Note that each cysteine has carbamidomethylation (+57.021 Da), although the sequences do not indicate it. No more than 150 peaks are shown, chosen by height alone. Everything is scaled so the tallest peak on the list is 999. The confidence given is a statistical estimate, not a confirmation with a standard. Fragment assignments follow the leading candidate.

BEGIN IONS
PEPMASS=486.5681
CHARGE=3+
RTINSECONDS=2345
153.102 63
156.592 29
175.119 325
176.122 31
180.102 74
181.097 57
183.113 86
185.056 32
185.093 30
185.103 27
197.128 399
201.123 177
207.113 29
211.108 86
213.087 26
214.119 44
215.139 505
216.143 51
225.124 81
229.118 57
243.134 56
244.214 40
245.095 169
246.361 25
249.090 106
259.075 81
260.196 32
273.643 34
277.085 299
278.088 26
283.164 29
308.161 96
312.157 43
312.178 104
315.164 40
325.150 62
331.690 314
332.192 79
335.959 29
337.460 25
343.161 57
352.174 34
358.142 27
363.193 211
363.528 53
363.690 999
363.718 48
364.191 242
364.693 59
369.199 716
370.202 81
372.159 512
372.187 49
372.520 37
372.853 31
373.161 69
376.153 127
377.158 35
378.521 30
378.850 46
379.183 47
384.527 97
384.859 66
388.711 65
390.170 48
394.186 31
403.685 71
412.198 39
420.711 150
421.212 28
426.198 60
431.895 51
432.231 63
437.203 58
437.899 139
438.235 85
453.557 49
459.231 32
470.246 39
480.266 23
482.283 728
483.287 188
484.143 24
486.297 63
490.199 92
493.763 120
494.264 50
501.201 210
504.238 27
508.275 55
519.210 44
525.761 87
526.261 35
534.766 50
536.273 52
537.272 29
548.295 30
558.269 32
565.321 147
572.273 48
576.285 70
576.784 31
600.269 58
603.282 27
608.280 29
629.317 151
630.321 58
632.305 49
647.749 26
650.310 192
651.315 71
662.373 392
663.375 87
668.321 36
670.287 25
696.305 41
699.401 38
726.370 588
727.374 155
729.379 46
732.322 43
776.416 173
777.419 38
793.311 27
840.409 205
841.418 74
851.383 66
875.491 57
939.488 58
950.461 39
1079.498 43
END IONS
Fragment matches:
175.12,y1+ +R
312.18,y2+ +H
156.59,y2++
369.20,y3+ +G
185.10,y3++
482.28,y4+ +I
629.32,y5+ +M(ox)
315.16,y5++
726.37,y6+ +P
363.69,y6++
840.41,y7+ +N
420.71,y7++
939.49,y8+ +V
470.25,y8++
534.77,y9++ +E
608.28,y10++ +M(ox)
243.13,b2+ +EL
390.17,b3+ +M(ox)
519.21,b4+ +E
732.32,b6+ +VN
352.17,y3-NH3+
565.32,y5-CH4SO+
283.16,y5-CH4SO++
662.37,y6-CH4SO+
331.69,y6-CH4SO++
776.42,y7-CH4SO+
388.71,y7-CH4SO++
412.20,y7-NH3++
525.76,y9-H2O++
576.29,y10-CH4SO++
225.12,b2-H2O+
372.16,b3-H2O+
501.20,b4-H2O+
600.27,b5-H2O+
668.32,b6-CH4SO+
215.14,a2+
201.12,int. EV-CO
211.11,int. EV-H2O
214.12,int. VN
229.12,int. EV
245.10,int. PM(ox)
249.09,int. M(ox)E-CO
259.08,int. M(ox)E-H2O
277.09,int. M(ox)E
325.15,int. EVN-H2O
343.16,int. EVN
358.14,int. M(ox)EV-H2O
376.15,int. M(ox)EV
490.20,int. M(ox)EVN
176.12,y1+ isotope
216.14,a2+ isotope
278.09,int. M(ox)E isotope
332.19,y6-CH4SO++ isotope
364.19,y6++ isotope
364.69,y6++ 2nd isotope
370.20,y3+ isotope
377.16,int. M(ox)EV isotope
421.21,y7++ isotope
483.29,y4+ isotope
526.26,y9-H2O++ isotope
576.78,y10-CH4SO++ isotope
630.32,y5+ isotope
663.38,y6-CH4SO+ isotope
727.37,y6+ isotope
777.42,y7-CH4SO+ isotope
841.42,y7+ isotope
Ranked matches: {"ELM(ox)EVNPM(ox)IGHR": "very strong, 99%"}
Theoretical neutral mass: 1456.6803 Da
Share of listed intensity explained: 72%
Backbone bonds with an ion: 10 of 11
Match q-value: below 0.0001
Source protein: Pyruvate, phosphate dikinase (PPDK, P37213)
Location: 661-672
Order taken from the database: E1-L2

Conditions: Sample from Entamoeba histolytica HM-1:IMSS. The study asks which proteins bind the Rho small GTPase EhRacM, a negative regulator of macropinocytosis in Entamoeba histolytica. HA-tagged EhRacM and an empty HA vector (mock) were expressed in trophozoites, crosslinked, and immunoprecipitated with anti-HA. Three independent co-IP pairs were analysed by shotgun proteomics. Experimental condition: strain: HM-1:IMSS; material: trophozoites; genotype: empty vector (pEhEx-HA mock); treatment: DSP crosslinking; medium: BIS medium; extract: anti-HA co-immunoprecipitation eluate. The proteins underwent trypsin digestion. The mass spectrometer used for acquisition was Orbitrap Fusion Lumos.